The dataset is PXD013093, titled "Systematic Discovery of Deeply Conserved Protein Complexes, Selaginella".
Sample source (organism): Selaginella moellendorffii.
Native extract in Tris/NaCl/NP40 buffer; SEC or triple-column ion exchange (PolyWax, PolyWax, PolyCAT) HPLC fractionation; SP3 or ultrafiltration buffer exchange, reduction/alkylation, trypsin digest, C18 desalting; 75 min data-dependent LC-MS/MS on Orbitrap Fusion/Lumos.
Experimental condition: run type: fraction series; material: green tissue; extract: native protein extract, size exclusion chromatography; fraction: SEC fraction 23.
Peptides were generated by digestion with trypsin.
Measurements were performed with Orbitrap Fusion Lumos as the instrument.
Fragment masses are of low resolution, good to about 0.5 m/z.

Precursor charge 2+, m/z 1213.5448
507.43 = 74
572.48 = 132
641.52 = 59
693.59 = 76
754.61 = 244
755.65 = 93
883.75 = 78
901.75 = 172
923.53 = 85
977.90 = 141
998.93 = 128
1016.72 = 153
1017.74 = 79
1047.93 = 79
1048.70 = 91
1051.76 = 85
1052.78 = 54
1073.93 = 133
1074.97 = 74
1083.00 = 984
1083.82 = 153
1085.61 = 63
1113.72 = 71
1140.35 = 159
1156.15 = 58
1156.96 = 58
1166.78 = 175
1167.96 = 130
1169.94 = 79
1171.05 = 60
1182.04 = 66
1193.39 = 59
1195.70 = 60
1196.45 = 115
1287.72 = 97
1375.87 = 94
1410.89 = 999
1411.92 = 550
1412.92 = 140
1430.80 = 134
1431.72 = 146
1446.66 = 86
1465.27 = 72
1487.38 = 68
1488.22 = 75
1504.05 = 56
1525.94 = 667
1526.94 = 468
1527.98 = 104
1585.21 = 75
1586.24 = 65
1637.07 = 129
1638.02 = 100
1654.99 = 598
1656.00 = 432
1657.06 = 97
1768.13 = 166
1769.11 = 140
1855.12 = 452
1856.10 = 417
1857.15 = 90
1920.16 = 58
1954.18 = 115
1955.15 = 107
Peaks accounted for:
507.43	y(4)
693.59	y(5) +W
923.53	y(7) +DD
1051.76	y(8) +Q
1166.78	y(9) +D
1410.89	y(11) +PF
1525.94	y(12) +D
1654.99	y(13) +E
1768.13	y(14) +I
1855.12	y(15) +S
1954.18	y(16) +V
977.90	y(16)++
572.48	b(5)
901.75	b(8) +SIE
1016.72	b(9) +D
1113.72	b(10) +P
1375.87	b(12) +FD
1504.05	b(13) +Q
1920.16	b(16) +DDW
1073.93	y(18)-H2O++
641.52	b(6)-H2O
883.75	b(8)-H2O
754.61	b(7)-H2O or y(12)-H2O++
1017.74	b(9) M+1
1052.78	y(8) M+1
1167.96	y(9) M+1
1411.92	y(11) M+1
1526.94	y(12) M+1
1656.00	y(13) M+1
1769.11	y(14) M+1
1856.10	y(15) M+1
1955.15	y(16) M+1
Assignment: DFPIVSIEDPFDQDDWSSWK [near certain]
Mods: none
Calculated mass: 2425.0750 Da
Backbone bonds with an ion: 12 of 19
Stretches of unproven order: D1-I4, S17-K20